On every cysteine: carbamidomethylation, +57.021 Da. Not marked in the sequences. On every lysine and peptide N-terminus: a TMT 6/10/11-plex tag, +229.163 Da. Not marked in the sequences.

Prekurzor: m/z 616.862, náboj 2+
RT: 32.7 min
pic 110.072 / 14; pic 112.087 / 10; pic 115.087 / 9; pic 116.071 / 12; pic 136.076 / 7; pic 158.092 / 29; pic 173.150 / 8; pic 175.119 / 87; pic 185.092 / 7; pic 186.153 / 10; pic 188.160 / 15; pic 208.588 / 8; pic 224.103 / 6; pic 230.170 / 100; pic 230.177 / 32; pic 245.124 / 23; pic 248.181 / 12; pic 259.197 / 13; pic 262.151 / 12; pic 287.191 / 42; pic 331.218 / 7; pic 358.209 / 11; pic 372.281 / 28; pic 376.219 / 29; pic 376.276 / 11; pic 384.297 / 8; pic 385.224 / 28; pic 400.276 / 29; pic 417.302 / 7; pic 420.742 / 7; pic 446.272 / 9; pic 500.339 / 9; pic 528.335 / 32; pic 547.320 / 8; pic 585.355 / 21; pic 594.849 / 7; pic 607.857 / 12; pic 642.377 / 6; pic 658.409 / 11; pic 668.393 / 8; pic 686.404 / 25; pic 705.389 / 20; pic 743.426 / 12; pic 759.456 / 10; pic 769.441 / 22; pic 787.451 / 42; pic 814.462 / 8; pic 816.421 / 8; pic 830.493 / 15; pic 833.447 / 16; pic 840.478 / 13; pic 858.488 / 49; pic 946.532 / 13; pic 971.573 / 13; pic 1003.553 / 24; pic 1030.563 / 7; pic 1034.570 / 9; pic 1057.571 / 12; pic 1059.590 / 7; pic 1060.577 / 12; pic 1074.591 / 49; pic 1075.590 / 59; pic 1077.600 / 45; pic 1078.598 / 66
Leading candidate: GLQGTTALSR, very high
Mods: only the fixed ones; Theoretical neutral mass: 1231.7087 Da; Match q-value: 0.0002; Source protein: Methyltransferase HEMK2 (HEMK2, Q9Y5N5); Protein's organism: Homo sapiens; Observed mass: 1231.709 Da
Peak assignments: 112.09 [Imm-R-NH3], 158.09 [y1-NH3], 175.12 [y1], 230.17 [cleaved tag], 245.12 [y2-NH3], 259.20 [a1], 262.15 [y2], 287.19 [b1], 358.21 [y3-NH3], 372.28 [a2], 400.28 [b2], 446.27 [y4], 500.34 [a3], 528.34 [b3], 547.32 [y5], 585.36 [b4], 607.86 [precursor-H2O^2+], 658.41 [a5], 668.39 [b5-H2O], 686.40 [b5], 705.39 [y7], 759.46 [a6], 769.44 [b6-H2O], 787.45 [b6], 816.42 [y8-NH3], 830.49 [a7], 833.45 [y8], 840.48 [b7-H2O], 858.49 [b7], 946.53 [y9], 971.57 [b8]

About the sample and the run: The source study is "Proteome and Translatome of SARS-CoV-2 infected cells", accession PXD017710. Derived from Homo sapiens. Experimental condition: run type: fraction series; material: cells; fraction: 5. The sample was digested using trypsin. Setup: Q Exactive HF, HCD.